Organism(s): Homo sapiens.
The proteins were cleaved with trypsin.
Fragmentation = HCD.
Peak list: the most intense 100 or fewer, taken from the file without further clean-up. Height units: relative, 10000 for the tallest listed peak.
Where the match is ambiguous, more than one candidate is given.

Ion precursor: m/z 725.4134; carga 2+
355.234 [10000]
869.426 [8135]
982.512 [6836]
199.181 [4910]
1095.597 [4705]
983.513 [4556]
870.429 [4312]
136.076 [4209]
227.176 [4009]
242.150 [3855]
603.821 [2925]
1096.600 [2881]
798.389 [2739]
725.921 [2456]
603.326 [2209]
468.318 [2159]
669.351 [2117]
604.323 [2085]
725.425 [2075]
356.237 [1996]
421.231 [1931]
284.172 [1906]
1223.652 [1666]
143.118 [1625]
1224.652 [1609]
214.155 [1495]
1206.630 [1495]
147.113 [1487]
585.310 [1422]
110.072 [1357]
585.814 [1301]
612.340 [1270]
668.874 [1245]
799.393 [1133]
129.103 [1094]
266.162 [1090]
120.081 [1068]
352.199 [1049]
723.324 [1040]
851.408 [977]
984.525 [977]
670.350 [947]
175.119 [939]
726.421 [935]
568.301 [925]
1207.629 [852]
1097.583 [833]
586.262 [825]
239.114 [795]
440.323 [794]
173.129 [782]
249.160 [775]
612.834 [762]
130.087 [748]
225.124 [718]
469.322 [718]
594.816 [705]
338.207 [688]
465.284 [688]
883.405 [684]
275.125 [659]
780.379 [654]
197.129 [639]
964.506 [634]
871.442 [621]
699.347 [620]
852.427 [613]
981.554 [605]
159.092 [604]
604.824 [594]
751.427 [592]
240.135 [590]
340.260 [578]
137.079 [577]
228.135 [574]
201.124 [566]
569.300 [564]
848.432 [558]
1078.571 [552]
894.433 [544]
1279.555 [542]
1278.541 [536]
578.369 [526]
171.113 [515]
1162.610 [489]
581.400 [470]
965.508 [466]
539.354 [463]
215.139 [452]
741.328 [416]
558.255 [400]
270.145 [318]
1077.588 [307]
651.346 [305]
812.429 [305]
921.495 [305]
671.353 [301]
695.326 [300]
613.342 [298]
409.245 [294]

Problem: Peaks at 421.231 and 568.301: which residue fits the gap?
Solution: gap=147.070; residue=phenylalanine (F); residue mass=147.068

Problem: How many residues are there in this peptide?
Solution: Length: 12 residues.

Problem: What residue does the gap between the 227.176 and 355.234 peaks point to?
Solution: Between the peaks lies a gap of 128.058, matching glutamine (Q), for which the residue mass is 128.059.

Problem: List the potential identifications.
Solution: ILQLLAETFHHK, probability 99%

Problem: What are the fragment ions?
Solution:
mz,ion
147.113,y1
284.172,y2
421.231,y3
568.301,y4
669.351,y5
798.389,y6
869.426,y7
982.512,y8
1095.597,y9
1223.652,y10
668.874,y11^2
227.176,b2
355.234,b3
468.318,b4
581.400,b5
129.103,y1-H2O
130.087,y1-NH3
266.162,y2-H2O
780.379,y6-H2O
851.408,y7-H2O
964.506,y8-H2O
1077.588,y9-H2O
1078.571,y9-NH3
1206.630,y10-NH3
603.326,y10-H2O^2
603.821,y10-NH3^2
338.207,b3-NH3
199.181,a2
440.323,a4
214.155,int. LQ-CO
242.150,int. LQ
275.125,int. HH
110.072,imm(H)
120.081,imm(F)
356.237,b3+i
469.322,b4+i
569.300,y4+i
604.323,y10-NH3^2+i
604.824,y10-NH3^2+2i
670.350,y5+i
671.353,y5+2i
799.393,y6+i
870.429,y7+i
965.508,y8-H2O+i
983.513,y8+i
984.525,y8+2i
1096.600,y9+i
1207.629,y10-NH3+i
1224.652,y10+i